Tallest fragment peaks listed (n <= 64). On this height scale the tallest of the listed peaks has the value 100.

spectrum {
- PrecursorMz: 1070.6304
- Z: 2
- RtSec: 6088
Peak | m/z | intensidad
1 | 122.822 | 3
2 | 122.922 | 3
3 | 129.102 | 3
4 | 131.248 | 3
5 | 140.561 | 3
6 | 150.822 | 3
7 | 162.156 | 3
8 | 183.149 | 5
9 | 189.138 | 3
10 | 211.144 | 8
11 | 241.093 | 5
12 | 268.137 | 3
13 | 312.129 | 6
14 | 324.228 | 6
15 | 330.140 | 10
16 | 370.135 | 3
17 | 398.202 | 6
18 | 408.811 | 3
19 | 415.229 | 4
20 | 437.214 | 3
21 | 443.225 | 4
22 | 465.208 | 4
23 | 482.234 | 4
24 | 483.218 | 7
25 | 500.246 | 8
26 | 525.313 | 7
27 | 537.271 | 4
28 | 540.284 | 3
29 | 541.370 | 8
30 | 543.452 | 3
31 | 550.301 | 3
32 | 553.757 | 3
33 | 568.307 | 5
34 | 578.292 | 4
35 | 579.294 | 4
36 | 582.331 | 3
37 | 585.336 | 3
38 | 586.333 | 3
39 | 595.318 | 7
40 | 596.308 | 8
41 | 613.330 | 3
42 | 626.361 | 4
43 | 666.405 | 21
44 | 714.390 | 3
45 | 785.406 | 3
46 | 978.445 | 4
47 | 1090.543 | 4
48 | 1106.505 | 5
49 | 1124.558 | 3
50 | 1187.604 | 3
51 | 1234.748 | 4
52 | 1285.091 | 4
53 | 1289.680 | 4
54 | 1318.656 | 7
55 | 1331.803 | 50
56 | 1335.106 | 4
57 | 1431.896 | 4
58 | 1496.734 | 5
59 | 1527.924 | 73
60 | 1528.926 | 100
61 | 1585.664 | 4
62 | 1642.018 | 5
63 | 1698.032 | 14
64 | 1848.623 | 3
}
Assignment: NGSAIGLPVPPITALITPGPVR
Estimated probability: 90%
Modified residues: none; Chemical formula: C98H166N26O27; Calculated monoisotopic mass: 2139.2416 Da; Precursor error: +2.2 ppm; Cleavages seen: 8 of 21; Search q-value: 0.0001; Stretches of unproven order: N1-A4, P8-V9, P11-I16, P18-R22
Explained peaks: 525.31 is y5, 626.36 is y6, 1234.75 is y12, 1331.80 is y13, 666.41 is y13^2, 1527.92 is y15, 1698.03 is y17, 330.14 is b4, 443.23 is b5, 500.25 is b6, 613.33 is b7, 241.09 is b3-H2O, 312.13 is b4-H2O, 482.23 is b6-H2O, 483.22 is b6-NH3, 595.32 is b7-H2O, 596.31 is b7-NH3, 415.23 is a5, 585.34 is a7, 183.15 is int. LP-CO, 211.14 is int. LP, 1528.93 is y15 13C

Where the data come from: Sample source (organism): Homo sapiens. Sample conditions: strain: U2OS; material: cells; genotype: overexpression of TMEM55B-GFP; extract: GFP immunoprecipitation, gel bands. Enzymatic digestion was performed using trypsin. Mass spectrometer Orbitrap Fusion Lumos, fragmentation HCD.